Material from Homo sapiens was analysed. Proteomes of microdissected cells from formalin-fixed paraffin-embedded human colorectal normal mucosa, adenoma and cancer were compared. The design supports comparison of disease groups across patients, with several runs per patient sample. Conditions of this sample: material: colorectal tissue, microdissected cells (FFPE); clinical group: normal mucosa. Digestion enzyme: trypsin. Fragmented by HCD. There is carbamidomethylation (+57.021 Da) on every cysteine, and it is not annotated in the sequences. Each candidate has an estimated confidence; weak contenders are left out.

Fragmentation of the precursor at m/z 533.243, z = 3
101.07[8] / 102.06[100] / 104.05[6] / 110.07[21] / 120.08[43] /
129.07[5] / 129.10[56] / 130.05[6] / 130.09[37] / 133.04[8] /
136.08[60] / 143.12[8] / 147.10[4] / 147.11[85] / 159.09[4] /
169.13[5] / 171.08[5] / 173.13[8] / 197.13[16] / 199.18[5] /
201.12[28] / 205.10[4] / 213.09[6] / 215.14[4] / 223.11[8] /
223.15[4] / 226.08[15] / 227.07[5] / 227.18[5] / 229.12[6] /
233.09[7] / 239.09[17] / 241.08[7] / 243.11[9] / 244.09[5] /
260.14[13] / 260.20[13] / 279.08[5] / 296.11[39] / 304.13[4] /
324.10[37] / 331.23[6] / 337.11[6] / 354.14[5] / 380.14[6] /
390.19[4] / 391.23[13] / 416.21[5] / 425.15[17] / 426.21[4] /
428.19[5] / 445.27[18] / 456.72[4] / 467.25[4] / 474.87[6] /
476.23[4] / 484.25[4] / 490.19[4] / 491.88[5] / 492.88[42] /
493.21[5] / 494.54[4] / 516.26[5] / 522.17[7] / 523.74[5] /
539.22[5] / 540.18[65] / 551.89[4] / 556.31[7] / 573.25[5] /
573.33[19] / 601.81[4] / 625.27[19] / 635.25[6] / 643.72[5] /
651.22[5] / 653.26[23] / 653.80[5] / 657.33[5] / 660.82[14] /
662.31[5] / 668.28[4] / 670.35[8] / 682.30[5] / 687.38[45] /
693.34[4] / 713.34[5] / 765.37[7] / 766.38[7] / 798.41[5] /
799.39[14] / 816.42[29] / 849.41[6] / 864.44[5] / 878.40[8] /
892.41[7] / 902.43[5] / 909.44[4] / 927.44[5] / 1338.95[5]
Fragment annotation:
147.11	y1
260.20	y2
331.23	y3
445.27	y4
573.33	y5
687.38	y6
816.42	y7
324.10	b2
425.15	b3
540.18	b4
653.26	b5
129.10	y1-H2O
130.09	y1-NH3
556.31	y5-NH3
670.35	y6-NH3
798.41	y7-H2O
799.39	y7-NH3
927.44	y8-H2O
522.17	b4-H2O
635.25	b5-H2O
133.04	a1
296.11	a2
625.27	a5
201.12	internal-DL-CO
226.08	internal-EN-H2O
229.12	internal-DL
243.11	internal-NQ
244.09	internal-EN
428.19	internal-NQNA
101.07	imm. Q
102.06	imm. E
136.08	imm. Y
Candidate: CYTDLEENQNALK (prob. 99%)
PTMs: only the fixed ones | Chemical formula: C66H104N18O26S | Matched intensity: 62% | Organism: Homo sapiens | Order not shown by the fragments: C1-Y2